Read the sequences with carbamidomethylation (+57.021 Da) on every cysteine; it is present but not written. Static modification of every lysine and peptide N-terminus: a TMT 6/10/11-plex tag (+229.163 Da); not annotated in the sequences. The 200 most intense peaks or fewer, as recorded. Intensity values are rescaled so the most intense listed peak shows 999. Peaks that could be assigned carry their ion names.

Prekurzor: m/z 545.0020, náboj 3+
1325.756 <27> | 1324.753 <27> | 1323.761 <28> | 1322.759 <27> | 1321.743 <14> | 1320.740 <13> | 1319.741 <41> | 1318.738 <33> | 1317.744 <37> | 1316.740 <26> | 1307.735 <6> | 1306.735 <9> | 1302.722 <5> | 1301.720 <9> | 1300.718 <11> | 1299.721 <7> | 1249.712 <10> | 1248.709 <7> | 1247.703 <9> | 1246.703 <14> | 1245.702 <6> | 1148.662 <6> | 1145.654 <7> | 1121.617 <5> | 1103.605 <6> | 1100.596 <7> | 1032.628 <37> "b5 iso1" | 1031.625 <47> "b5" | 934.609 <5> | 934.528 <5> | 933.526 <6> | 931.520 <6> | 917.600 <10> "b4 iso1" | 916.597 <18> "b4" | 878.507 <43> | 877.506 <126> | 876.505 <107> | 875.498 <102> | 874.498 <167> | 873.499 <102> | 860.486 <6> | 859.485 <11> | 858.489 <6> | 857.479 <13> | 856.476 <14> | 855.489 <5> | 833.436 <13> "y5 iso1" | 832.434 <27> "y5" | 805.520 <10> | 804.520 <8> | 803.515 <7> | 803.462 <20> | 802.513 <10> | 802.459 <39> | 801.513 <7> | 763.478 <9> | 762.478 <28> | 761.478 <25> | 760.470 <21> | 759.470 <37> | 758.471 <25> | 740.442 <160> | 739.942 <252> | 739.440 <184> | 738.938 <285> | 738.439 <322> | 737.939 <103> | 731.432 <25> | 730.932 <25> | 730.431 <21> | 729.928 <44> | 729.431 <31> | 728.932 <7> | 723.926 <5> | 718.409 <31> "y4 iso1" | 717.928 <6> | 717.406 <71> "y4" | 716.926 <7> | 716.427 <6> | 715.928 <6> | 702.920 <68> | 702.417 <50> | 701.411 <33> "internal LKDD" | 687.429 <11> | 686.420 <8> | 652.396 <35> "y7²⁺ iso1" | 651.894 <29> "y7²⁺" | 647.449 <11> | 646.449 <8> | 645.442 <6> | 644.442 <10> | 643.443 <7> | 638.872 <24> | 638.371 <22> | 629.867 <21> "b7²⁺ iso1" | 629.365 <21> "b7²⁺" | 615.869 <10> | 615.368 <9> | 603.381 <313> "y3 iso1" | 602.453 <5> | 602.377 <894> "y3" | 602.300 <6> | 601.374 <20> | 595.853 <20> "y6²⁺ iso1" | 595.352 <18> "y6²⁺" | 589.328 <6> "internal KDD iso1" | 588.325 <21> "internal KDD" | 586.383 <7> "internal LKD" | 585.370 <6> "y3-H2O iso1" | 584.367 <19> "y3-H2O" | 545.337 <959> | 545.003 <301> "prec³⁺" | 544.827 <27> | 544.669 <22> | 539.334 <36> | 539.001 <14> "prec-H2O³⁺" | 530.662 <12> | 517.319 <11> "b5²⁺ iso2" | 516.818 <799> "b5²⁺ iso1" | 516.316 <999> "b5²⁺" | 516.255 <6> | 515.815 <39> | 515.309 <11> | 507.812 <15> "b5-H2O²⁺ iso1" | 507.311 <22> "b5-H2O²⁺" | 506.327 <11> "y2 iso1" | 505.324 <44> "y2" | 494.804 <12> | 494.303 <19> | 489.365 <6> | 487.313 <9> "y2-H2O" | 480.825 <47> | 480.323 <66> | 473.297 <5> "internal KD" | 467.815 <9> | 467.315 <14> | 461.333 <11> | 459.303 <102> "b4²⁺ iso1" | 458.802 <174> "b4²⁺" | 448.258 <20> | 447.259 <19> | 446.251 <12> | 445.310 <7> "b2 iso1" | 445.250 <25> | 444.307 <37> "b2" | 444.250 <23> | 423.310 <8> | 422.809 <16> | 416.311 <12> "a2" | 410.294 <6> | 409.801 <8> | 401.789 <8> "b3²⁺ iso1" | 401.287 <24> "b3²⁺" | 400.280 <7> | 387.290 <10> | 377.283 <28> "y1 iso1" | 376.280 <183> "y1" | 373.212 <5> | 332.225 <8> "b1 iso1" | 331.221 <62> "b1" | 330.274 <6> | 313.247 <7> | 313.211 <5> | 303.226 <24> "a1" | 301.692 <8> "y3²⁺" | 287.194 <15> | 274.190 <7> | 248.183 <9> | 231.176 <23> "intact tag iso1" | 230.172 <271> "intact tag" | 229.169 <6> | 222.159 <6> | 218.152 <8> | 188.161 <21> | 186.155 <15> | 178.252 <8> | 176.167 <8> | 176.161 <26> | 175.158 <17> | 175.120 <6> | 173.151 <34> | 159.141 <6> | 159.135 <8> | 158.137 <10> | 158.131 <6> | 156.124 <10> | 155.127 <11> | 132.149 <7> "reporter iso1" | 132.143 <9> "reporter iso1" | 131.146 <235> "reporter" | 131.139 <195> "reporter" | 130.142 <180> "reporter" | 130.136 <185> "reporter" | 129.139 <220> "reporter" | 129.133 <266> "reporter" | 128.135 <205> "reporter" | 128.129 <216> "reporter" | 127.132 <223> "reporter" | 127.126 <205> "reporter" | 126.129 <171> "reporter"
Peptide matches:
- TLKDDPEK (confidence 99%)
Chemical formula: C64[13C]12H128N13[15N]3O22; Monoisotopic mass: 1631.9703 Da; Precursor mass error: +8.5 ppm; Intensity explained: 60%; Bond coverage: 7 of 7; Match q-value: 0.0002; From protein: Mycofactocin maturase MftC (Dhaf_3352, B8G2M0); Species: Desulfitobacterium hafniense; Observed mass: 1631.984 Da; Order taken from the database: none

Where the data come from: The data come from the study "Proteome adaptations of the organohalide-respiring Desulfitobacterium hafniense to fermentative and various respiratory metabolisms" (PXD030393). Organism of origin: Desulfitobacterium hafniense DCB-2. The sample: strain: DCB-2; material: cells; extract: OFF-Gel peptide fraction; fraction: 02. For digestion, trypsin was used. Instrument and fragmentation method: Orbitrap Fusion Lumos, HCD.